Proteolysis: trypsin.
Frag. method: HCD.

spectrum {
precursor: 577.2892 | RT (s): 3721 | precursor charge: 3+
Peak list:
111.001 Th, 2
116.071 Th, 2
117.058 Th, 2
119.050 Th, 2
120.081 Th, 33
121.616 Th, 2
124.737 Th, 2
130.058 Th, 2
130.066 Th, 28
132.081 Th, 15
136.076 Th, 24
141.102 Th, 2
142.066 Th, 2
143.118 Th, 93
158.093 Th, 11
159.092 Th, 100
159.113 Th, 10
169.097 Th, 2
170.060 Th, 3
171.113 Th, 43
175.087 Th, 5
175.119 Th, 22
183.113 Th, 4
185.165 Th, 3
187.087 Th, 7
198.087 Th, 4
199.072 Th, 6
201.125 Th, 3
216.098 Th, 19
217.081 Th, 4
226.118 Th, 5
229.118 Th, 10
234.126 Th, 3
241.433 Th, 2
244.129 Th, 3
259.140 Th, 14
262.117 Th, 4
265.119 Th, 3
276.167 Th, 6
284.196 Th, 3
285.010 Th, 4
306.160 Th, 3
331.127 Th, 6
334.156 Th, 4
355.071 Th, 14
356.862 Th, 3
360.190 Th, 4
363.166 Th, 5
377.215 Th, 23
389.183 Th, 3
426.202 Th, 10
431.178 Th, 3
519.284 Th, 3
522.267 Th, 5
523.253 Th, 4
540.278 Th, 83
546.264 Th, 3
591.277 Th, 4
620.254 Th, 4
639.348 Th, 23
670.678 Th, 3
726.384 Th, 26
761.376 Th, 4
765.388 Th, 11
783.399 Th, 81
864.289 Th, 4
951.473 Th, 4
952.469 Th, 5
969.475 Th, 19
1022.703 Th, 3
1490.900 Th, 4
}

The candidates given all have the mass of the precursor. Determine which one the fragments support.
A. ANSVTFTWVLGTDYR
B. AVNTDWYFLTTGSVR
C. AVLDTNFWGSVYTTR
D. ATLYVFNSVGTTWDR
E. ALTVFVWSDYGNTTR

Choice C (AVLDTNFWGSVYTTR). In terms of matched b and y ions, the counts are 1 for A, 3 for B, 11 for C, 1 for D and 3 for E.

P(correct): 0.99
Fragment ions:
159.09 imm(W)
143.12 a(2)
540.28 y(4)
783.40 y(7)
171.11 b(2)
120.08 imm(F)
726.38 y(6)
136.08 imm(Y)
639.35 y(5)
377.22 y(3)
175.12 y(1)
216.10 int TN
969.48 y(8)
259.14 y(2)-NH3
765.39 y(7)-H2O
158.09 y(1)-NH3
229.12 int LD
276.17 y(2)
199.07 int DT-H2O
331.13 int DTN
363.17 int TNF
522.27 y(4)-H2O
226.12 int GSV-H2O
523.25 y(4)-NH3
360.19 y(3)-NH3
951.47 y(8)-H2O
334.16 int FW
198.09 int TN-H2O
761.38 b(7)
217.08 int DT
262.12 int NF
265.12 int YT
234.13 int NF-CO
244.13 int GSV
284.20 b(3)
306.16 int FW-CO
201.13 int LD-CO